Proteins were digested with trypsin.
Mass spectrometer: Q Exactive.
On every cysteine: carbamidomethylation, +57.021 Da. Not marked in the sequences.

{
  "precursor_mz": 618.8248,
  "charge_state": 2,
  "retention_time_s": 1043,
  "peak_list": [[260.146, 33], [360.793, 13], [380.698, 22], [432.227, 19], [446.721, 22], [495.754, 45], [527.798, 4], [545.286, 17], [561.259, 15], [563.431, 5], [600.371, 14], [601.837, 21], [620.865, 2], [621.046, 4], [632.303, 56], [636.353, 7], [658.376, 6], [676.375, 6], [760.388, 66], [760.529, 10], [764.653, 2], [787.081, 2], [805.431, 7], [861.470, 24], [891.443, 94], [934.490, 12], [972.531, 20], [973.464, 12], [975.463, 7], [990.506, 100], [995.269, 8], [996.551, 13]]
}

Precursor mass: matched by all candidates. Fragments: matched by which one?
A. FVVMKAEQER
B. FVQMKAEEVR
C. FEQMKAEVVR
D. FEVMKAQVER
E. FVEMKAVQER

Option A: FVVMKAEQER.

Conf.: secure, 99%
Explained peaks: 990.506 [y8]; 891.443 [y7]; 760.388 [y6]; 632.303 [y5]; 495.754 [y8++]; 380.698 [y6++]; 432.227 [y3]; 545.286 [y9++]; 561.259 [y4]; 973.464 [y8-NH3]; 805.431 [b7]; 658.376 [b6-H2O]; 676.375 [b6]